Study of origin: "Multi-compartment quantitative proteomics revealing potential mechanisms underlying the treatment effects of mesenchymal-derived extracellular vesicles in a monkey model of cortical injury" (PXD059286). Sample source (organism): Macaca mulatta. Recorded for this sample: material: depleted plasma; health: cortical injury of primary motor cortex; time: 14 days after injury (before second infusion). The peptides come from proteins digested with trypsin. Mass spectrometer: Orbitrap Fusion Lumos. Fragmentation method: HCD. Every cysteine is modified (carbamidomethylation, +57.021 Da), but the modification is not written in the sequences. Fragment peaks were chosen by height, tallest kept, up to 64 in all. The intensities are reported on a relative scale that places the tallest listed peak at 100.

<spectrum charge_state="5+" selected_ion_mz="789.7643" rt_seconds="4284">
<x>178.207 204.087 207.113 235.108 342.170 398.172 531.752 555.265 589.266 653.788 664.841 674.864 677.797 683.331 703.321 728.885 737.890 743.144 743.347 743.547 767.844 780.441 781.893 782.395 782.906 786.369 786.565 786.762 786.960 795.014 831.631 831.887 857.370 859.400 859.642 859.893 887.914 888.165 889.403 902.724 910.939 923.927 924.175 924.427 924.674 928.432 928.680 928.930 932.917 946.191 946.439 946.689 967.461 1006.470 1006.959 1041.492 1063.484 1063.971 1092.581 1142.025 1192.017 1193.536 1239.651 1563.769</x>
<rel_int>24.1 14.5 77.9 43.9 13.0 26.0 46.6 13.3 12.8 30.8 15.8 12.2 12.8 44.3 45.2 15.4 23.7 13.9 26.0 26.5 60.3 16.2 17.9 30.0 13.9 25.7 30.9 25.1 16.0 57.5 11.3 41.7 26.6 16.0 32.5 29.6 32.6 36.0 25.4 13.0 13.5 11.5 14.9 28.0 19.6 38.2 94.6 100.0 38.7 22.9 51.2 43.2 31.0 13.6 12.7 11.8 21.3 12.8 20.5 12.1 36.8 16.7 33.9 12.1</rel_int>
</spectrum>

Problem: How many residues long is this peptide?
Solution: Its length is 32 residues.

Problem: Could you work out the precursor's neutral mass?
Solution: Taking the proton mass 1.00728 off the m/z and then multiplying by 5 gives 3943.785 Da.

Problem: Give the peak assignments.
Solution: 531.752 -> y8^2+; 589.266 -> y9^2+ +D; 653.788 -> y10^2+ +E; 703.321 -> y11^2+ +V; 767.844 -> y12^2+ +E; 831.887 -> y13^2+ +K; 889.403 -> y14^2+ +D; 932.917 -> y15^2+ +S; 1063.484 -> y17^2+ +NF; 1192.017 -> y19^2+ +PC; 795.014 -> y19^3+; 902.724 -> y22^3+ +HGE; 235.108 -> b2 +YA; 398.172 -> b3 +Y; 780.441 -> b6 +LLR; 1092.581 -> b9 +PSQ; 1239.651 -> b10 +F; 781.893 -> b13^2+ +HGE; 967.461 -> b16^2+ +PCN; 1142.025 -> b19^2+ +FSD; 207.113 -> a2; 786.369 -> precursor-17^5+; 782.395 -> b13^2+ M+1; 786.565 -> precursor-17^5+ M+1; 786.762 -> precursor-17^5+ M+2; 786.960 -> precursor-17^5+ M+3

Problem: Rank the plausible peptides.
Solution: YAYLLRPSQFHGEPCNFSDKEVEDCVTNRPCR
How sure: confident
Other candidates: none in contention

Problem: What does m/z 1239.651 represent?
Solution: Ion b10 is the peak at m/z 1239.651: the first 10 residues (YAYLLRPSQF), charge 1+.